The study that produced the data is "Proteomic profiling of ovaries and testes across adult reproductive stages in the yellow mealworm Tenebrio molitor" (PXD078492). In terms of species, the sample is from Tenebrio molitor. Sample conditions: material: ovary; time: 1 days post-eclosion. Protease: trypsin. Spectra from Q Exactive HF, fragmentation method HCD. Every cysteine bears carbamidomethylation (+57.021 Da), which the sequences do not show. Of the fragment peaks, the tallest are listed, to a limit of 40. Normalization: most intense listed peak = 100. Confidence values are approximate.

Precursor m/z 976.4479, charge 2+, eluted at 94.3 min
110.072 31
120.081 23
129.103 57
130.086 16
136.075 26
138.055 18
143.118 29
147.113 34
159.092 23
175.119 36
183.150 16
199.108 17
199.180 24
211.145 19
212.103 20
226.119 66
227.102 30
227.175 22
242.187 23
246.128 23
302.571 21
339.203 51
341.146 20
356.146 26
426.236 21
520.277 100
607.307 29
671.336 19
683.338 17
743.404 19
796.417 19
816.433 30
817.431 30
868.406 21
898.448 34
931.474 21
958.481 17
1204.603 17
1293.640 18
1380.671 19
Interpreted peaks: 147.113 -> y1 +K, 671.336 -> y5, 931.474 -> y7 +FL, 1293.640 -> y10 +SFQ, 1380.671 -> y11 +S, 868.406 -> y14++ +PEE, 129.103 -> y1-H2O, 130.086 -> y1-NH3, 110.072 -> imm H, 120.081 -> imm F
Assignment: DTPEESSFQFLQCVHK
Reliability: 0.90
Modified residues: only the fixed ones; Formula: C85H126N22O29S; Calculated monoisotopic mass: 1950.8782 Da; Precursor mass error: +1.6 ppm; Explained intensity: 24%; Taxon: Tenebrio molitor; Residues whose order the peaks leave open: D1-T2, P3-E5, S7-Q9, F10-L11, Q12-H15